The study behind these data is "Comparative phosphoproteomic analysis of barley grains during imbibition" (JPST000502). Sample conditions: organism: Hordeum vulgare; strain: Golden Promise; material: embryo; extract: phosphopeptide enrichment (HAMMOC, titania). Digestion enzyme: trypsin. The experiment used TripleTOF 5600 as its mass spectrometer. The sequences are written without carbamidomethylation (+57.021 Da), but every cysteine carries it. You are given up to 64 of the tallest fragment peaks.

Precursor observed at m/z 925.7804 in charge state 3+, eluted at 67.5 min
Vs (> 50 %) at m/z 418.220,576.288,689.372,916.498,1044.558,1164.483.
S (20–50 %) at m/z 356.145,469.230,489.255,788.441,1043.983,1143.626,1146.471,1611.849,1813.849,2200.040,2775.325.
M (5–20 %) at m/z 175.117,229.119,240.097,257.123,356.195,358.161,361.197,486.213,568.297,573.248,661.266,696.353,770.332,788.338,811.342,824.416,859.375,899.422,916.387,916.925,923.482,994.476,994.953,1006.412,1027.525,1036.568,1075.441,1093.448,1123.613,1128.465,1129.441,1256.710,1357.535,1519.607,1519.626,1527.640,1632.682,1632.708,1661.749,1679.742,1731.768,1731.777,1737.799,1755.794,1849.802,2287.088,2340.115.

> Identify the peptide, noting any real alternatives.
DLEQSSQAM[Oxidation]SAPEELVQQVLSAGWR
Confidence: 99%

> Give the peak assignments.
175.117 is y1+, 229.119 is b2+, 257.123 is internal QQ, 356.145 is internal PEE, 356.195 is internal VQQ, 358.161 is b3+, 361.197 is y2+, 418.220 is y3+, 469.230 is internal PEEL, 486.213 is b4+, 489.255 is y4+, 568.297 is internal PEELV, 573.248 is b5+, 576.288 is y5+, 689.372 is y6+, 696.353 is internal PEELVQ, 770.332 is b7-H2O+, 788.338 is b7+, 788.441 is y7+, 859.375 is b8+, 916.498 is y8+, 1006.412 is b9+, 1027.525 is y9-NH3+, 1044.558 is y9+, 1075.441 is b10-H2O+, 1093.448 is b10+, 1143.626 is y10+, 1146.471 is b11-H2O+, 1164.483 is b11+, 1256.710 is y11+, 1519.626 is b14+, 1611.849 is y14+, 1632.708 is b15+, 1731.777 is b16+, 2200.040 is b20+, 2287.088 is b21+, 2340.115 is b22-H2O+, 2775.325 is precursor+

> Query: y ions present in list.
y1, y2, y3, y4, y5, y6, y7, y8, y9, y10, y11 and y14.

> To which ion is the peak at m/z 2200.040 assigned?
You are looking at b20+ at m/z 2200.040, which corresponds to the first 20 residues (DLEQSSQAMSAPEELVQQVL), charge 1+.

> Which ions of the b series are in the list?
b2, b3, b4, b5, b7, b8, b9, b10, b11, b14, b15, b16, b20 and b21.

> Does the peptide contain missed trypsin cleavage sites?
None present.